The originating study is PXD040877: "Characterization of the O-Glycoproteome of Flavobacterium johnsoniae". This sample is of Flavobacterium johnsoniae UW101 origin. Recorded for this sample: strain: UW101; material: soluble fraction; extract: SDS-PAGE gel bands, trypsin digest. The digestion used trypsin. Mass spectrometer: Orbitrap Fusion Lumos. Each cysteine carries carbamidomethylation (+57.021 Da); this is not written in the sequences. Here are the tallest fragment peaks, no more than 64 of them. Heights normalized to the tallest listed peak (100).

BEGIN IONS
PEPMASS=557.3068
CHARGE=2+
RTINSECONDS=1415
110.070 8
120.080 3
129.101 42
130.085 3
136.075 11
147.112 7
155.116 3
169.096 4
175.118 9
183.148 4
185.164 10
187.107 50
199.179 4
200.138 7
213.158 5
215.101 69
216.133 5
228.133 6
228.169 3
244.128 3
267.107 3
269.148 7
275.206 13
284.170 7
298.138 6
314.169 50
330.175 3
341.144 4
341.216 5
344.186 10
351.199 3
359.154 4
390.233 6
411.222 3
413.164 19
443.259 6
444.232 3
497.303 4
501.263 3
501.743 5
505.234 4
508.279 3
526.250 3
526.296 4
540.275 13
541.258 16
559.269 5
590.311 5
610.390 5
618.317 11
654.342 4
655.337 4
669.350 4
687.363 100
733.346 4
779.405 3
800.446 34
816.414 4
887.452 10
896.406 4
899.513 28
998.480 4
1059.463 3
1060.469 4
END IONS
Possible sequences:
1) DVVLPAEDKK (0.99)
Error: -7.8 ppm; Explained intensity: 70%; Cleavages seen: 7 of 9; Source protein: Nucleoid-associated protein (Fjoh_4924, A5FA46); Location: 223-232; Protein's organism: Flavobacterium johnsoniae; Residues whose order the peaks leave open: D1-V2, A6-E7
Marked peaks: 129.101 y1-H2O | 130.085 y1-NH3 | 147.112 y1 | 169.096 PA internal | 185.164 VL-CO internal | 187.107 a2 | 213.158 VL internal | 215.101 b2 | 244.128 DK internal | 275.206 y2 | 298.138 PAE internal | 314.169 b3 | 344.186 y6++ | 390.233 y3 | 411.222 LPAE internal | 413.164 PAED internal | 501.263 y4-H2O | 541.258 PAEDK internal | 590.311 y5 | 669.350 y6-H2O | 687.363 y6 | 800.446 y7 | 899.513 y8
Apparently also in the isolation window: SKNIILTNQEIEHK, 3+, precursor 556.30. Ions: 216.133 b2 | 284.170 y2 | 330.175 b3 | 443.259 b4 | 526.296 y4 | 655.337 y5 | 998.480 y8